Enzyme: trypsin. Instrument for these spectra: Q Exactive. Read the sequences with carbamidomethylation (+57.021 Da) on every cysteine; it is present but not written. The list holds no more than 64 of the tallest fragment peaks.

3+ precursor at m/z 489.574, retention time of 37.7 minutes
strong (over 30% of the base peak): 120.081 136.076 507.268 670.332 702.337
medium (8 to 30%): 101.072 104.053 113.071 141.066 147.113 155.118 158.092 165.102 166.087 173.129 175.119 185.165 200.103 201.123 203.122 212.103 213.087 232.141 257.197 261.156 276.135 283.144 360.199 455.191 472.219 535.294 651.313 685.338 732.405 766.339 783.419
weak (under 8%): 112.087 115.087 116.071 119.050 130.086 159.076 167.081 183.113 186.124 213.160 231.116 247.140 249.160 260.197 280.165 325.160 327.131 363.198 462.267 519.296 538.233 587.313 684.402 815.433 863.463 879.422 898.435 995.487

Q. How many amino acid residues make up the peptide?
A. 13 residues in total.

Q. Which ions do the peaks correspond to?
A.
mz,ion
175.119,y1
232.141,y2
360.199,y3
507.268,y4
670.332,y5
783.419,y6
898.435,y7
995.487,y8
159.076,b2
472.219,b5
158.092,y1-NH3
141.066,b2-H2O
212.103,b3-H2O
455.191,b5-NH3
200.103,internal-AQ
213.087,internal-PD
276.135,internal-FQ
327.131,internal-NPD
101.072,imm Q
112.087,imm R-NH3
120.081,imm F
136.076,imm Y

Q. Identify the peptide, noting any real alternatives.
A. GTAQNPDIYFQGR
Probability: 0.99